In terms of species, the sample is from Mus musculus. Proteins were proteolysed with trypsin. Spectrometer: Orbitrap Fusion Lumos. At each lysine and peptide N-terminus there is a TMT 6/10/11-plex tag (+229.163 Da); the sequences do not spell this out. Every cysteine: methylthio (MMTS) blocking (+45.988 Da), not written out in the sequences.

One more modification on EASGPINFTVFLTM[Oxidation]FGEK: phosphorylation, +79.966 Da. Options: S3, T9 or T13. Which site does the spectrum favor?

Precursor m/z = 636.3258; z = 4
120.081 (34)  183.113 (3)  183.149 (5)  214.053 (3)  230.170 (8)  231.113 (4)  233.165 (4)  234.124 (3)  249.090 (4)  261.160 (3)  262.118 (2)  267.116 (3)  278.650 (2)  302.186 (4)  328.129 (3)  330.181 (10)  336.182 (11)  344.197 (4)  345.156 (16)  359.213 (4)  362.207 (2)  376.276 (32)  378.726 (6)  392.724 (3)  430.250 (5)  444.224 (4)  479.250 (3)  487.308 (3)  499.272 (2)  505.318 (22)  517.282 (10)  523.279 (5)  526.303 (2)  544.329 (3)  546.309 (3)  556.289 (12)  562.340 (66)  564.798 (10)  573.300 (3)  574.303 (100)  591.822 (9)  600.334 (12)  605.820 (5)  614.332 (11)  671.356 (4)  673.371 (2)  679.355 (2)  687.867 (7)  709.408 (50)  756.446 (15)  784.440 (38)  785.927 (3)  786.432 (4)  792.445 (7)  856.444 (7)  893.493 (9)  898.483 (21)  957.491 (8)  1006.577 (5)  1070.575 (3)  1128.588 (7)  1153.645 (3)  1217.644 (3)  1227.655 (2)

The site is T9, and the peptide is written EASGPINFT[Phospho]VFLTM[Oxidation]FGEK. Ion(s) y(6)^2 at 479.250, y(6) at 957.491 and y(7) at 1070.575: match for T9, no match for T13. Agreement with b(4) at 574.303, b(6) at 784.440 and b(7) at 898.483 is found for T9 but not for S3.

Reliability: 99%
Peak identities: 120.081 = immonium F, 230.170 = intact tag, 233.165 = int. FL-CO, 234.124 = int. NF-CO, 249.090 = int. TM[Oxidation], 261.160 = int. FL, 262.118 = int. NF, 344.197 = int. FLT-H2O, 359.213 = b(1), 362.207 = int. FLT, 376.276 = y(1), 430.250 = b(2), 479.250 = y(6)^2, 487.308 = y(2)-H2O, 499.272 = b(3)-H2O, 505.318 = y(2), 517.282 = b(3), 544.329 = y(3)-H2O, 546.309 = a(4), 556.289 = b(4)-H2O, 562.340 = y(3), 574.303 = b(4), 671.356 = b(5), 709.408 = y(4), 756.446 = a(6), 784.440 = b(6), 792.445 = y(5)-CH4SO, 856.444 = y(5), 893.493 = y(6)-CH4SO, 898.483 = b(7), 957.491 = y(6), 1006.577 = y(7)-CH4SO, 1070.575 = y(7), 1128.588 = b(9)-H3PO4, 1153.645 = y(8)-CH4SO, 1217.644 = y(8), 1227.655 = b(10)-H3PO4